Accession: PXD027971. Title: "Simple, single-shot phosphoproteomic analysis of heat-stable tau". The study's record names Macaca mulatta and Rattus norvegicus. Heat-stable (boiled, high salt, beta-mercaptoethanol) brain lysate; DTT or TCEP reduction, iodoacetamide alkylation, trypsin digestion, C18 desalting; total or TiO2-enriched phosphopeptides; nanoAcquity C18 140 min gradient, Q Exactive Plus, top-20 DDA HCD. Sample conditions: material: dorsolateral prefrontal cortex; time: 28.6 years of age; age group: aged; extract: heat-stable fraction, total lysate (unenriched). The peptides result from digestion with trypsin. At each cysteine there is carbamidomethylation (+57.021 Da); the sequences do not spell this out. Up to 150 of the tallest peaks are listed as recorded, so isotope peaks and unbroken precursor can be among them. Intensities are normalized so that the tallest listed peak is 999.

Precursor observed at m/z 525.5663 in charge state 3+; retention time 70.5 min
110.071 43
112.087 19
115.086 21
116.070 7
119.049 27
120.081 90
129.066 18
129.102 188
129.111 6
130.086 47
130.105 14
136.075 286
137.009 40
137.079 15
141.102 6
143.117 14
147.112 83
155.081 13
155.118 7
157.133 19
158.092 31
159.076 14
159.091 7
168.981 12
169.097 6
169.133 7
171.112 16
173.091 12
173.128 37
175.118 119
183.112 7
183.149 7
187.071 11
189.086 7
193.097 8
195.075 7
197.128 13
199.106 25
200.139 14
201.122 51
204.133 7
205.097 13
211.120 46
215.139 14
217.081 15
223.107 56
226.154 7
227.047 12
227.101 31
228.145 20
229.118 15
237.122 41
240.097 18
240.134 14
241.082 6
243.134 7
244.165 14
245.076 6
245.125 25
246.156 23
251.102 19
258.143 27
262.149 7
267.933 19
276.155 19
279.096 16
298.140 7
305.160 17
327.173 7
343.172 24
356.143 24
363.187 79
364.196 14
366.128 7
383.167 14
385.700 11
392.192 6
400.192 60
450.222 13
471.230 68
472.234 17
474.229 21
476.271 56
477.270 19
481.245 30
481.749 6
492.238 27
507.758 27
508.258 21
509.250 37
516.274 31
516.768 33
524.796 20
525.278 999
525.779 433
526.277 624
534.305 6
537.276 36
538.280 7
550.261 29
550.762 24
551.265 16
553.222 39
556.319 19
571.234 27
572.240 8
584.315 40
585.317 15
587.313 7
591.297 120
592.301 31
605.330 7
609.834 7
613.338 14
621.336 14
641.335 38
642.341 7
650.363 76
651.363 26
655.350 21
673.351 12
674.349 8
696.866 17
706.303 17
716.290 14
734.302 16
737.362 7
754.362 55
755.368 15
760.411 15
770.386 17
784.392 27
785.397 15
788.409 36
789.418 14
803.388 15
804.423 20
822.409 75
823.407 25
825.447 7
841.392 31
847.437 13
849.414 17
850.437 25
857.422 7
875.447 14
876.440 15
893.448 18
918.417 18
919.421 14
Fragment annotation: 136.075 = imm. Y; 129.102 = y1-H2O; 591.297 = y5; 147.112 = y1; 363.187 = y3; 476.271 = y4; 754.362 = y6; 130.086 = y1-NH3; 553.222 = b6-H2O; 592.301 = y5+i; 841.392 = y7; 258.143 = y2-H2O; 571.234 = b6; 199.106 = b2; 356.143 = int PEE; 276.155 = y2; 477.270 = y4+i; 706.303 = a7; 734.302 = b7; 171.112 = a2; 137.079 = imm. Y+i; 755.368 = y6+i; 716.290 = b7-H2O; 130.105 = y1-H2O+i; 173.091 = y3-H2O²⁺; 572.240 = b6+i; 366.128 = int SYD
Top hit: TPEEGGYSYDISEK (99%)
Elemental formula: C68H99N15O28; Calculated mass: 1573.6784 Da; Backbone bonds with an ion: 9 of 13; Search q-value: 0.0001; Observed mass: 1573.677 Da
Probable second peptide in the scan: ARGDLGAFSR, 2+, precursor 525.28. Ions: 175.118 = y1; 228.145 = b2; 262.149 = y2; 400.192 = b4; 537.276 = y5; 641.335 = b7; 650.363 = y6; 788.409 = b8; 822.409 = y8